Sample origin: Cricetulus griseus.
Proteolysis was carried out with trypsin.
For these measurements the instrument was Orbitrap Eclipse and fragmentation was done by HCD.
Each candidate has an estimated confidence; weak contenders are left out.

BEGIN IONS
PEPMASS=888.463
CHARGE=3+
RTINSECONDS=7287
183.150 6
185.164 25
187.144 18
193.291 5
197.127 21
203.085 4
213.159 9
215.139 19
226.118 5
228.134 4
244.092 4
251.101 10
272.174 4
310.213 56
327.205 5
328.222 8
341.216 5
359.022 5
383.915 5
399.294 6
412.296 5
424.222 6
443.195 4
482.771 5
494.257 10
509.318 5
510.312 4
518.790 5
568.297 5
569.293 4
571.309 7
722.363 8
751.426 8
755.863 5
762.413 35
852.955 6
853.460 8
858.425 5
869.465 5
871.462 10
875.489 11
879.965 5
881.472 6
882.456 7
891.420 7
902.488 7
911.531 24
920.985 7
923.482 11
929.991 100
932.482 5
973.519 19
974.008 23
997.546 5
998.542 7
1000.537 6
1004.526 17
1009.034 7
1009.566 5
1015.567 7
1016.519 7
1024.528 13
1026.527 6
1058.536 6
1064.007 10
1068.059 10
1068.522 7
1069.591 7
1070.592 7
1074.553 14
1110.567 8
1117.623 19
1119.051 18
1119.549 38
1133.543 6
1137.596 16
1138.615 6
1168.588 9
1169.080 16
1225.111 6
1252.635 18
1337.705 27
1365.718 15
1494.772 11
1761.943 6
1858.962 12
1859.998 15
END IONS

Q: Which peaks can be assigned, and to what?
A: {"y17^2+": 929.991, "b3-H2O": 310.213, "y21^2+ M+1": 1119.549, "internal LV-CO": 185.164, "b2-H2O": 197.127, "y18^2+": 973.519, "b2": 215.139, "y11": 1252.635, "a2": 187.144, "y21^2+": 1119.051, "y22^2+ M+1": 1169.080, "y10": 1137.596, "y12": 1365.718, "y9": 1024.528, "y17": 1858.962, "y8": 923.482, "y13": 1494.772, "internal PGPLE": 494.257, "internal LV": 213.159, "y22^2+": 1168.588, "y15^2+ M+1": 853.460, "b3": 328.222, "y6": 751.426, "y17-H2O^2+": 920.985, "parent-H2O^3+": 882.456, "y20-H2O^2+": 1058.536, "y16^2+": 881.472, "y16": 1761.943, "y15^2+": 852.955, "y23^2+": 1225.111, "y4": 509.318, "internal PLELD": 568.297, "internal VC": 203.085}

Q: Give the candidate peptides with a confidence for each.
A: {"LTLVCSTSPGPLELDLTGDLESFKK": "99%"}

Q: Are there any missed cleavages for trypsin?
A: Yes, 1; the enzyme did not cut after K24.

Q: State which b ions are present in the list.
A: b2 and b3.